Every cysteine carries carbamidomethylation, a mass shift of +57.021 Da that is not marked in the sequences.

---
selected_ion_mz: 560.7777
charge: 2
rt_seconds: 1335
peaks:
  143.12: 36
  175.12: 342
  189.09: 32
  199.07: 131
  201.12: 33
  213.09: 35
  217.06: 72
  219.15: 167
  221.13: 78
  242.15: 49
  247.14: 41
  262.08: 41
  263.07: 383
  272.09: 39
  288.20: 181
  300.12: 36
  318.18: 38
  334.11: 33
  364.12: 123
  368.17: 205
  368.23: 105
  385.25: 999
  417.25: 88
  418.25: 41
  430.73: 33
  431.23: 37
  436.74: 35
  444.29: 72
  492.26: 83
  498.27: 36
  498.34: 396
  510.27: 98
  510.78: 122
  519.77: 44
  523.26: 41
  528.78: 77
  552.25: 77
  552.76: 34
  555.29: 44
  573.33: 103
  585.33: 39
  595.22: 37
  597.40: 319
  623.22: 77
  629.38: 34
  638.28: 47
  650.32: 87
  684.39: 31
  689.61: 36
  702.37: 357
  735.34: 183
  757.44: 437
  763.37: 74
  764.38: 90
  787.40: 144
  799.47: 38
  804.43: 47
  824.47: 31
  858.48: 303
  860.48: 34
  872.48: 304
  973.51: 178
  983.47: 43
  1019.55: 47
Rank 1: M(+15.99)DTCVIPLR
Estimated confidence: confident, 99%
Modifications: oxidation on M1; Molecular formula: C46H81N13O15S2; Calculated mass: 1119.5417 Da; Precursor mass error: -0.7 ppm; Intensity explained: 54%; Cleavages seen: 8 of 8; Protein: Selenide, water dikinase 1 (SEPHS1, P49903); Residues: 68-76; Stretches of unproven order: none
Peaks accounted for:
* 175.12 = y1
* 199.07 = b2-CH4SO
* 262.08 = int. TC
* 263.07 = b2
* 288.20 = y2
* 300.12 = b3-CH4SO
* 364.12 = b3
* 368.23 = y3-NH3
* 385.25 = y3
* 498.34 = y4
* 528.78 = parent-CH4SO++
* 595.22 = a5
* 597.40 = y5
* 623.22 = b5
* 757.44 = y6
* 858.48 = y7
* 973.51 = y8

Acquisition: The sample derives from Homo sapiens. Experimental condition: run type: fraction series; strain: Jurkat; material: cell lysate; extract: ubiquitinated peptides (COFRADIC enrichment); method: Q Exactive. Tandem mass spectra were obtained by HCD.